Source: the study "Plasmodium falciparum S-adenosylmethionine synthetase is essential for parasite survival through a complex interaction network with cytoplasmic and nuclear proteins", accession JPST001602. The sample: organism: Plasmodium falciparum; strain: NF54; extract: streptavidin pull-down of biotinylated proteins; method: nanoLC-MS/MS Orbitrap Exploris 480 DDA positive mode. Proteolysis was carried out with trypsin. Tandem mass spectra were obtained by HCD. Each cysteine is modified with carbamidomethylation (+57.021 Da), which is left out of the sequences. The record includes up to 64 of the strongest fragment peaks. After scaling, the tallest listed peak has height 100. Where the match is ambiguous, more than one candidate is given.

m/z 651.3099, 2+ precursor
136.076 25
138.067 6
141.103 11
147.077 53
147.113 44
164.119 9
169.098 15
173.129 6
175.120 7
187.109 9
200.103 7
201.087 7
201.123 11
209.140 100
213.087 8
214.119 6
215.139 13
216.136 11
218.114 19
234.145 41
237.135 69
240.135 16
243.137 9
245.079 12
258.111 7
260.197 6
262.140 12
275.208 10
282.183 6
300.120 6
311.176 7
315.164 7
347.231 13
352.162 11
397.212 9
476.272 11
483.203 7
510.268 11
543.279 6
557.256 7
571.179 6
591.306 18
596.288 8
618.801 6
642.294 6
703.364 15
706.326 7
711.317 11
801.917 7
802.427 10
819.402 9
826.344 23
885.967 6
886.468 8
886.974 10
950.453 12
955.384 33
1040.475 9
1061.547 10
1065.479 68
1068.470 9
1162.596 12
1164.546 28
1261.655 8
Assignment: HVDMLDDELSK, probability 0.99
Modifications: none
Elemental formula: C54H88N14O21S
Precursor mass error: +6.4 ppm
Matched intensity: 60%
Backbone bonds with an ion: 10 of 10
Precursor neutral mass: 1300.605 Da
Cleavage: one end was not made by the enzyme
Annotated peaks:
147.113 → y(1)
173.129 → internal LS-CO
201.123 → internal LS
209.140 → a(2)
215.139 → internal EL-CO
216.136 → y(2)-H2O
234.145 → y(2)
237.135 → b(2)
243.137 → internal EL
245.079 → internal DE
347.231 → y(3)
352.162 → b(3)
476.272 → y(4)
483.203 → b(4)
591.306 → y(5)
596.288 → b(5)
706.326 → y(6)
711.317 → b(6)
819.402 → y(7)
826.344 → b(7)
950.453 → y(8)
955.384 → b(8)
1040.475 → a(9)
1065.479 → y(9)
1068.470 → b(9)
1164.546 → y(10)